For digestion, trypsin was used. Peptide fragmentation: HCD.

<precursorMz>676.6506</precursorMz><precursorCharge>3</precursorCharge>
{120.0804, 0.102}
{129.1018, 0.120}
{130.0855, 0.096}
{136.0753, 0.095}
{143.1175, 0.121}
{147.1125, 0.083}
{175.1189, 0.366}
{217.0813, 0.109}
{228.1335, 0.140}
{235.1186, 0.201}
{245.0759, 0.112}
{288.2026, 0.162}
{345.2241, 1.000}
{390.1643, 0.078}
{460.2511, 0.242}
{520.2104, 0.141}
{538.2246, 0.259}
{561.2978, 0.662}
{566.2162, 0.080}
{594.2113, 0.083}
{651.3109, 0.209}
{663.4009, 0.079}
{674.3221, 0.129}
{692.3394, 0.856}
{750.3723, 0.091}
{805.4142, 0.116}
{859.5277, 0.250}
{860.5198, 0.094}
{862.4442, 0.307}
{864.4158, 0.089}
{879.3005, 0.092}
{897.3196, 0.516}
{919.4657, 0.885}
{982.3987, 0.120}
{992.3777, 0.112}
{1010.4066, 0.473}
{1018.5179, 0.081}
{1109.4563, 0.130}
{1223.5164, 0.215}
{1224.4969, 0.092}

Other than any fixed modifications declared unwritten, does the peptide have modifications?
No, none.

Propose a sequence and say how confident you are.
DEDPHTSDLVGGLMTDGLR (prob. 0.99)

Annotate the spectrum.
175.12 is y_1+, 288.20 is y_2+, 345.22 is y_3+, 460.25 is y_4+, 561.30 is y_5+, 692.34 is y_6+, 862.44 is y_8+, 919.47 is y_9+, 245.08 is b_2+, 594.21 is b_5+, 897.32 is b_8+, 1010.41 is b_9+, 1223.52 is b_12+, 674.32 is y_6-H2O+, 217.08 is a_2+, 566.22 is a_5+, 228.13 is internal GGL, 235.12 is internal PH, 538.22 is internal PHTSD, 651.31 is internal PHTSDL

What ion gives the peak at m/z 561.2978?
m/z 561.2978 is identified as y_5+, representing the last 5 residues (TDGLR), charge 1+.

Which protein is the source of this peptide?
High affinity cAMP-specific and IBMX-insensitive 3',5'-cyclic phosphodiesterase 8B (PDE8B, O95263), residues 496 to 514.

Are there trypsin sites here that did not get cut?
Zero missed sites.

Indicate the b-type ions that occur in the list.
b2, b5, b8, b9 and b12.